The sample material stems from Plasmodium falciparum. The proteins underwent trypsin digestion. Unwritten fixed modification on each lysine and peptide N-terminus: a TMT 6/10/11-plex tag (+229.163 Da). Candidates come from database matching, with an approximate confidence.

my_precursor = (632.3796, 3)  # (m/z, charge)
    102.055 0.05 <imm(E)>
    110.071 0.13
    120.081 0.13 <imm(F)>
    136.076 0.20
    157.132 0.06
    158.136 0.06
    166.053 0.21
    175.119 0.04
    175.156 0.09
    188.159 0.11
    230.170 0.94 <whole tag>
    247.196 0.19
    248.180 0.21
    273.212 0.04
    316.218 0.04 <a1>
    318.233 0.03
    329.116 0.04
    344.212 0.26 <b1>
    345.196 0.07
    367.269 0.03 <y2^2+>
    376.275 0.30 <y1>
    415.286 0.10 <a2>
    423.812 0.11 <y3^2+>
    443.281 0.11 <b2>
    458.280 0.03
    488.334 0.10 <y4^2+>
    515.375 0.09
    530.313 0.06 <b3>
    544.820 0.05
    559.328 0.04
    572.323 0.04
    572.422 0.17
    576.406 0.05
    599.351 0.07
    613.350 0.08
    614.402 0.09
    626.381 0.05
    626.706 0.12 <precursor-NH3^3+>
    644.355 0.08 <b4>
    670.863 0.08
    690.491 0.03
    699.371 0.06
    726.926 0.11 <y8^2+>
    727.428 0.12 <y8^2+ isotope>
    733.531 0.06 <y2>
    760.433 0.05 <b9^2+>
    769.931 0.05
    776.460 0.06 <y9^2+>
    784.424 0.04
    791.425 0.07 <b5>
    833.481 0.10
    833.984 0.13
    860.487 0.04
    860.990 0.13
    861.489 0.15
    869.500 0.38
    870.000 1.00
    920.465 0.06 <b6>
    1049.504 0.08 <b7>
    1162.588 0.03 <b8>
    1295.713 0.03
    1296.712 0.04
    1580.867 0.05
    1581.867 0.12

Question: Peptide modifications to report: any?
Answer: No, nothing to report.

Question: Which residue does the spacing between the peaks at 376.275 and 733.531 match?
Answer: The separation is 357.256, consistent with lysine (K) with a TMT 6/10/11-plex tag at residue mass 357.258.

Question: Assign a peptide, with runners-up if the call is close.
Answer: NVSNFEEIKK
Estimated probability: 0.99